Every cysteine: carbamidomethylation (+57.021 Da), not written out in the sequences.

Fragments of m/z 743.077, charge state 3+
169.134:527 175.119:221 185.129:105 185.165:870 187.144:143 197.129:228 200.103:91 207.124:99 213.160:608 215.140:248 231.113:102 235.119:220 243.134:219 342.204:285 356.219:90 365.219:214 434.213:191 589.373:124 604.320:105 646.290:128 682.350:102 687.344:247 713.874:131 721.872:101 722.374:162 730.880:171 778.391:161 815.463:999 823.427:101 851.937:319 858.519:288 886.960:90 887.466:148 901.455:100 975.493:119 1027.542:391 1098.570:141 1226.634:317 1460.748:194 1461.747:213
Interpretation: VLELAAGLPHGAAPDPETLLSR
Estimated confidence: high
Modifications: none; Chemical formula: C99H163N27O31; Bonds covered: 11 of 21; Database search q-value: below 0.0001; Order not shown by the fragments: V1-L2, A5-L8, G11-A12, P14-D15, P16-E17, T18-S21
What each peak is: 175.119 is y1 +R | 589.373 is y5 | 815.463 is y7 +PE | 1027.542 is y9 +PD | 1098.570 is y10 +A | 1226.634 is y12 +GA | 682.350 is y13(2+) +H | 1460.748 is y14 +P | 730.880 is y14(2+) | 886.960 is y18(2+) | 213.160 is b2 +VL | 342.204 is b3 +E | 721.872 is y14-18(2+) | 722.374 is y14-17(2+) | 185.165 is a2 | 185.129 is internal LA | 187.144 is internal TL-28 | 197.129 is internal TL-18 | 200.103 is internal AAG | 207.124 is internal PH-28 | 215.140 is internal TL | 235.119 is internal PH | 243.134 is internal LE | 356.219 is internal LEL | 434.213 is internal PHGAA | 887.466 is y18(2+) iso1 | 1461.747 is y14 iso1

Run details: Source organism: Streptomyces peucetius subsp. caesius. Proteins were subjected to digestion with trypsin. Acquisition: HCD on Q Exactive HF.